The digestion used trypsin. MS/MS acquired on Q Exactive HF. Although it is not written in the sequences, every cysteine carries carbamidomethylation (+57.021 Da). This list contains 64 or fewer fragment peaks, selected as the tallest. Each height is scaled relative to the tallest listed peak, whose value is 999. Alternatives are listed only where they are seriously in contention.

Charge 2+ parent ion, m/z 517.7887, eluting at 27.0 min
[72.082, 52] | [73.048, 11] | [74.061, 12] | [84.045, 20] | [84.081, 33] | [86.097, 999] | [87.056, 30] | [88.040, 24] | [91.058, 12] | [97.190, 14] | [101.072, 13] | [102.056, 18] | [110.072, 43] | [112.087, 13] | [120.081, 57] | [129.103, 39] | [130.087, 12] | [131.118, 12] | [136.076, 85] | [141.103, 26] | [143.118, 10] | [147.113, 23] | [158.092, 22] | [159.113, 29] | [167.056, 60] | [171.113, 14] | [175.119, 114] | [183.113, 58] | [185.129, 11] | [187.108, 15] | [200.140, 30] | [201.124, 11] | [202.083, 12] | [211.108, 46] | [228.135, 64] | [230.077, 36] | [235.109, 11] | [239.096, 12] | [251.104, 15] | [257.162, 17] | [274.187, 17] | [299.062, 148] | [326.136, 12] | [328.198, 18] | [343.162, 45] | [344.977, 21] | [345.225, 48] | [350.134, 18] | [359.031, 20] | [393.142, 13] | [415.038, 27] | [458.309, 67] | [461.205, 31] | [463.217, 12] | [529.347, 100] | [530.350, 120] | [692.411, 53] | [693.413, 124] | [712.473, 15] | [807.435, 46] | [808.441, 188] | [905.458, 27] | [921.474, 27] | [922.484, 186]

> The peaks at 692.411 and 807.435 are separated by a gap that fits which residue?
The spacing of 115.024 matches aspartate (D), whose residue mass is 115.027.

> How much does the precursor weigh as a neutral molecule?
1033.563 Da [(m/z − 1.00728) × 2].

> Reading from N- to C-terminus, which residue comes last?
That is arginine (R).

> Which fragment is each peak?
175.119 -> y1 +R, 274.187 -> y2 +V, 345.225 -> y3 +A, 458.309 -> y4 +L, 529.347 -> y5 +A, 692.411 -> y6 +Y, 807.435 -> y7 +D, 921.474 -> y8 +N, 228.135 -> b2 +IN, 343.162 -> b3 +D, 158.092 -> y1-NH3, 257.162 -> y2-NH3, 328.198 -> y3-NH3, 211.108 -> b2-NH3, 326.136 -> b3-NH3, 200.140 -> a2, 143.118 -> int. AV-CO, 171.113 -> int. AV, 185.129 -> int. AL, 202.083 -> int. ND-CO, 230.077 -> int. ND, 235.109 -> int. YA, 350.134 -> int. DYA, 393.142 -> int. NDY, 463.217 -> int. DYAL, 72.082 -> imm V, 86.097 -> imm L/I, 87.056 -> imm N, 88.040 -> imm D, 112.087 -> imm R-NH3, 136.076 -> imm Y

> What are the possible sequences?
{"INDYALAVR": "confident, 99%"}